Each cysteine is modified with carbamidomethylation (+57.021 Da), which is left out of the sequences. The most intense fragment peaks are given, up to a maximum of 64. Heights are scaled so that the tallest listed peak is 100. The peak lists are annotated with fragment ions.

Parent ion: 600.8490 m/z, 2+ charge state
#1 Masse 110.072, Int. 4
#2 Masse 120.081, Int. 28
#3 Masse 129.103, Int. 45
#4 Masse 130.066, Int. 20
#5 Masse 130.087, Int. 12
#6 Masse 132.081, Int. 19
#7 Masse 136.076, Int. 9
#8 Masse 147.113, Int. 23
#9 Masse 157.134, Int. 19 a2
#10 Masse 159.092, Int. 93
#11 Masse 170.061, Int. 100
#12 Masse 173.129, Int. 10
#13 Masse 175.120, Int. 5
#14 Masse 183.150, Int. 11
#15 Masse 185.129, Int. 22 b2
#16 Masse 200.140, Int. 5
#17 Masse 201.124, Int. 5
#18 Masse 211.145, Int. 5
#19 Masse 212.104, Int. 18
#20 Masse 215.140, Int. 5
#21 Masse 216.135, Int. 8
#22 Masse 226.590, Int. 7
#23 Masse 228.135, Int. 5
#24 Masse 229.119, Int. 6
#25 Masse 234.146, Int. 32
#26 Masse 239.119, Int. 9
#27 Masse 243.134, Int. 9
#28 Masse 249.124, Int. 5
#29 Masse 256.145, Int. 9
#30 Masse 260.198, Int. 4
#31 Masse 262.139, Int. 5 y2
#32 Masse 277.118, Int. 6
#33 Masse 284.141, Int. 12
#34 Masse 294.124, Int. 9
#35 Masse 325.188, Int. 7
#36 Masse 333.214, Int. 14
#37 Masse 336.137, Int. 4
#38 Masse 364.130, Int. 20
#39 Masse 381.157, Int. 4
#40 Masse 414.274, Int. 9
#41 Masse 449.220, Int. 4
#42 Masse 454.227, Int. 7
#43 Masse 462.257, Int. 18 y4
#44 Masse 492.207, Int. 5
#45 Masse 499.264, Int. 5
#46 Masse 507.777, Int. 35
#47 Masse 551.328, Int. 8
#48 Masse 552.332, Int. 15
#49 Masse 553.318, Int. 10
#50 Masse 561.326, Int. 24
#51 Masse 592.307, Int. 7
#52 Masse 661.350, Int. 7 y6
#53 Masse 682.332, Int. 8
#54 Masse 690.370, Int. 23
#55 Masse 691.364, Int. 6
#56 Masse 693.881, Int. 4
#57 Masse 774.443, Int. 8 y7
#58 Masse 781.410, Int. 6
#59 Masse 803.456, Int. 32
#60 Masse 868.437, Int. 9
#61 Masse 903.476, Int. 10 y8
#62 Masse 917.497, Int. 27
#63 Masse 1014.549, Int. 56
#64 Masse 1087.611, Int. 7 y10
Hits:
1. IALELAQSLKD: fairly high, 90%
Modified residues: none
Precursor mass error: +6.1 ppm
Share of listed intensity explained: 10%
Cleavages seen: 7 of 10
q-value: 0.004
Specificity: one end was not made by the enzyme
Stretches of unproven order: A6-Q7, S8-L9, K10-D11

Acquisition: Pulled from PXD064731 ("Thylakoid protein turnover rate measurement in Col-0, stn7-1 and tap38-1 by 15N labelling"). The sample material stems from Arabidopsis thaliana. The study asks how state transitions affect thylakoid protein turnover in Arabidopsis. In vivo 15N labelling was used to measure turnover rates in wild type Col-0 and in stn7-1 and tap38-1 knockout mutants, which are locked in State I and State II respectively. Only two wild-type runs, at labelling time points T0 and T1, are present here. Sample details: strain: Col-0; genotype: wild type; treatment: 15N metabolic labelling. Protein digestion was performed with trypsin. Acquisition details: instrument Orbitrap Exploris 240, fragmentation HCD.